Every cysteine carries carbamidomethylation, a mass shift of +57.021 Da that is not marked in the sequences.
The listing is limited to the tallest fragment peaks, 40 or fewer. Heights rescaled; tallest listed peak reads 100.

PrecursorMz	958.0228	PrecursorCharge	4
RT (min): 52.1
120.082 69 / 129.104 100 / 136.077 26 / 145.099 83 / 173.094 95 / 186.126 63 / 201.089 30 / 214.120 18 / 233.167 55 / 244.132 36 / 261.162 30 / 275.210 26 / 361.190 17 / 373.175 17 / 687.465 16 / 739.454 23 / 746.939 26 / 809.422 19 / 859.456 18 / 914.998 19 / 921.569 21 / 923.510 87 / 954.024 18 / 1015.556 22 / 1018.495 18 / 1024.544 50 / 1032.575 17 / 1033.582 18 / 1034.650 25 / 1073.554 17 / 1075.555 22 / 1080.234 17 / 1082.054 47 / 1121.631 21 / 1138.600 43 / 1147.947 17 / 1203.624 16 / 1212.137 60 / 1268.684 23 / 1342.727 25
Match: TAAESFKGKILFIFIDSDHTDNQRILEFFGLKK 90%
Elemental formula: C178H274N44O50
Calculated monoisotopic mass: 3828.0250 Da
Mass error: +9.7 ppm
Share of listed intensity explained: 78%
Backbone bonds with an ion: 14 of 32
Protein's organism: Homo sapiens
Precursor neutral mass: 3828.062 Da
Order taken from the database: T1-A2, S5-I10, L11-F12, S17-D18, H19-D21, N22-E27, F28-G30
Fragment annotation:
y1-H2O	129.10
b2	173.09
y15++	923.51
a2	145.10
imm F	120.08
KG internal	186.13
y20++	1212.14
LF-CO internal	233.17
y17++	1024.54
y18++	1082.05
y19++	1138.60
b3	244.13
AE internal	201.09
LF internal	261.16
y12++	746.94
y2	275.21
y6	739.45
y21++	1268.68
b10-H2O	1015.56
y15-NH3++	915.00
b10	1033.58
y18-NH3++	1073.55
b4	373.18
b30+++	1147.95
y20-NH3++	1203.62

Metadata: In terms of species, the sample is from Homo sapiens. The protein sample was treated with trypsin for digestion. The spectra were recorded with HCD fragmentation.